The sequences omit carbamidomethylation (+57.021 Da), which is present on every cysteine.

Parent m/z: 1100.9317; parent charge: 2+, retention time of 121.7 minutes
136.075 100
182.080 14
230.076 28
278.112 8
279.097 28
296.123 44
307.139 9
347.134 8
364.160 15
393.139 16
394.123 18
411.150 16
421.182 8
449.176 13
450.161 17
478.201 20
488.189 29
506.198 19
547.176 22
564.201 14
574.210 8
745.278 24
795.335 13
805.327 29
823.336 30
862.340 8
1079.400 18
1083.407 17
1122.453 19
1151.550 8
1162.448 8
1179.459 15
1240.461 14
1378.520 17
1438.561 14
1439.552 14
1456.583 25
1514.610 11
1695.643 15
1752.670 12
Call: GGYGGGGPGYGNQGGGYGGGYDNY - 90%
Elemental formula: C95H121N27O35
Monoisotopic mass: 2199.8518 Da
Intensity explained: 83%
Backbone bonds with an ion: 10 of 23
Protein: Heterogeneous nuclear ribonucleoproteins A2/B1 (HNRNPA2B1, P22626)
Protein positions: 267-290
Measured neutral mass: 2199.849 Da
Stretches of unproven order: G1-Y3, P8-Y10, G11-Q13, G14-Y17
Marked peaks:
* 182.08 = y1+
* 296.12 = y2+
* 411.15 = y3+
* 574.21 = y4+
* 745.28 = y7+
* 1079.40 = y11+
* 1378.52 = y14+
* 1695.64 = y17+
* 1752.67 = y18+
* 278.11 = b3+
* 449.18 = b6+
* 506.20 = b7+
* 823.34 = b10+
* 1122.45 = b13+
* 1456.58 = b17+
* 279.10 = y2-NH3+
* 393.14 = y3-H2O+
* 394.12 = y3-NH3+
* 488.19 = b7-H2O+
* 805.33 = b10-H2O+
* 862.34 = b11-H2O+
* 1162.45 = b14-NH3+
* 1438.56 = b17-H2O+
* 1439.55 = b17-NH3+
* 421.18 = a6+
* 478.20 = a7+
* 795.34 = a10+
* 230.08 = internal DN
* 450.16 = internal GYDN
* 136.08 = imm(Y)

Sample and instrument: organism=Homo sapiens. Recorded for this sample: material: cells; strain: 143B.TK- and its rho0 derivative (mixed); method: SILAC labelling, Q Exactive; silac mix: rho0 cells versus parental 143B.TK- cells; fraction: pH 8. Fragmentation by HCD.